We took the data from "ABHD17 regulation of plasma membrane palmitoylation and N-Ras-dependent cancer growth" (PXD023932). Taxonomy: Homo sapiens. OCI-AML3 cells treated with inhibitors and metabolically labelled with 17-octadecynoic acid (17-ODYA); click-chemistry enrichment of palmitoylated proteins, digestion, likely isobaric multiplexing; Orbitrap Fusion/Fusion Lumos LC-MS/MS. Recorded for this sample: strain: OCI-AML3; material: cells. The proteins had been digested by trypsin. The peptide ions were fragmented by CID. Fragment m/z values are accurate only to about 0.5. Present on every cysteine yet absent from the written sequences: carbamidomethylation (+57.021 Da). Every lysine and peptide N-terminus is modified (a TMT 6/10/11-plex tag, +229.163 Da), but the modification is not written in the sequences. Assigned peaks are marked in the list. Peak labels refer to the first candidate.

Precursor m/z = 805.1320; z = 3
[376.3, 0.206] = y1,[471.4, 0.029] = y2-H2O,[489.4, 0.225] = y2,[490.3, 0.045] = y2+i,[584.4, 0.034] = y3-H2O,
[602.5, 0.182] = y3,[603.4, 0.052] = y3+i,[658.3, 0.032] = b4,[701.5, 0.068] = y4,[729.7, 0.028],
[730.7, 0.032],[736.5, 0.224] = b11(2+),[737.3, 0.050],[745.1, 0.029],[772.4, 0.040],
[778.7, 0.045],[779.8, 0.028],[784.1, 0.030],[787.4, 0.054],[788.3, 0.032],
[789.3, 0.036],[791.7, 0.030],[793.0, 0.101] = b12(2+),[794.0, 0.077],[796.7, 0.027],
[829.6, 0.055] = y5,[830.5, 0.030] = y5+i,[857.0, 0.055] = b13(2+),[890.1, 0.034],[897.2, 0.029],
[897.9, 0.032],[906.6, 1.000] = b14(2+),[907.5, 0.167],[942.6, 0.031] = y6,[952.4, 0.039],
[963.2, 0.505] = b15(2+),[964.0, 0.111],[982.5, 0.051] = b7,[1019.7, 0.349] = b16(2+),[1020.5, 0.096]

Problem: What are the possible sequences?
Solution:
- SPEDPQVLDNFLQVLIK - 0.99